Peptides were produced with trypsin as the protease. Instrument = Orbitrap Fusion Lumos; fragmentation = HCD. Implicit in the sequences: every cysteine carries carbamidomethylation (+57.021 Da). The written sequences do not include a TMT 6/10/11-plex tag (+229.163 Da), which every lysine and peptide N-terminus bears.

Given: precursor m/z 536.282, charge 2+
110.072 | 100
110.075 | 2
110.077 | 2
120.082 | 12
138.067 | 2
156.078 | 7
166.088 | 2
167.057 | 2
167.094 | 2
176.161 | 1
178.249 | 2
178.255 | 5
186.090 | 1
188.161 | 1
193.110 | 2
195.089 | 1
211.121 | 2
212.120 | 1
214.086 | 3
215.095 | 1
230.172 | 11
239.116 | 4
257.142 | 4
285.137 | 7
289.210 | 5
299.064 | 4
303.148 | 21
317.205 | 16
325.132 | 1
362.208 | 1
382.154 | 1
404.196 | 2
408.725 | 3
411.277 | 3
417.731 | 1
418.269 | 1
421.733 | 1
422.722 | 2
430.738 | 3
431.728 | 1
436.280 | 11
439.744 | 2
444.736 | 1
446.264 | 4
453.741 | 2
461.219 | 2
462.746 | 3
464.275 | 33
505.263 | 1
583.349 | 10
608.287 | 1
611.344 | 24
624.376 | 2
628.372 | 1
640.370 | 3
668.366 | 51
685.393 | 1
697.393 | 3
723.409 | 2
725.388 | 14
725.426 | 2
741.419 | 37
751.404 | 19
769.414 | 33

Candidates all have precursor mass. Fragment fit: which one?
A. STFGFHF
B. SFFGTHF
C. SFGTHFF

Option: B; peptide: SFFGTHF. For the b and y ions, the match counts are 5 for A, 11 for B and 5 for C.

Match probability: 98%
Matched peaks:
| m/z | ion |
|---|---|
| 110.072 | H immonium |
| 120.082 | F immonium |
| 166.088 | y1 |
| 211.121 | internal TH-CO |
| 230.172 | whole tag |
| 239.116 | internal TH |
| 285.137 | y2-H2O |
| 289.210 | a1 |
| 303.148 | y2 |
| 317.205 | b1 |
| 404.196 | y3 |
| 436.280 | a2 |
| 444.736 | b6-H2O++ |
| 446.264 | b2-H2O |
| 453.741 | b6++ |
| 461.219 | y4 |
| 464.275 | b2 |
| 583.349 | a3 |
| 608.287 | y5 |
| 611.344 | b3 |
| 640.370 | a4 |
| 668.366 | b4 |
| 741.419 | a5 |
| 751.404 | b5-H2O |
| 769.414 | b5 |